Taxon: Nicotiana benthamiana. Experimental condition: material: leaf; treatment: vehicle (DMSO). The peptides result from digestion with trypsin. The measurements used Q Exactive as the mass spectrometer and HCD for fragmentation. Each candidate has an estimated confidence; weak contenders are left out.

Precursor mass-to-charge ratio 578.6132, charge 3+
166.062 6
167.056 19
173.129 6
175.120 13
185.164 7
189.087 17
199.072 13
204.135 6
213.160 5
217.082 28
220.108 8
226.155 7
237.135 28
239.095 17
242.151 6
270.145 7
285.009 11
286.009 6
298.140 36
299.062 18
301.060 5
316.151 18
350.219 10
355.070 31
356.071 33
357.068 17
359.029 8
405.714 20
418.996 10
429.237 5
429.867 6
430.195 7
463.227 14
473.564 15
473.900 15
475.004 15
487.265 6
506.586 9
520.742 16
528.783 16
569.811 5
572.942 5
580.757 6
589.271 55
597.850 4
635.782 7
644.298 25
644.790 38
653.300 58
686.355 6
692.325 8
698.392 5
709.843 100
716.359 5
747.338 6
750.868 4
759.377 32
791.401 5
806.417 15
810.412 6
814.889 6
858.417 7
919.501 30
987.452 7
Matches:
1) DTVIQHDDTYRQSR - 0.99
Modifications: none
Error: +2.8 ppm
Matched intensity: 56%
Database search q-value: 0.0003
Order not fixed by the main ion series: D1-T2, T9-S13
What each peak is: y11(2+) = 709.84, y10(2+) = 653.30, y9(2+) = 589.27, y10-NH3(2+) = 644.79, b3-H2O = 298.14, y12(2+) = 759.38, b2 = 217.08, y10-H2O(2+) = 644.30, y6(2+) = 405.71, b3 = 316.15, a2 = 189.09, y8(2+) = 520.74, y11(3+)+i = 473.90, y11(3+) = 473.56, y7(2+) = 463.23, y1 = 175.12, b2-H2O = 199.07, y12(3+) = 506.59, internal-VI-CO = 185.16, internal-IQ = 242.15, y9-NH3(2+) = 580.76, b4 = 429.24, internal-VI = 213.16, y12-NH3(2+) = 750.87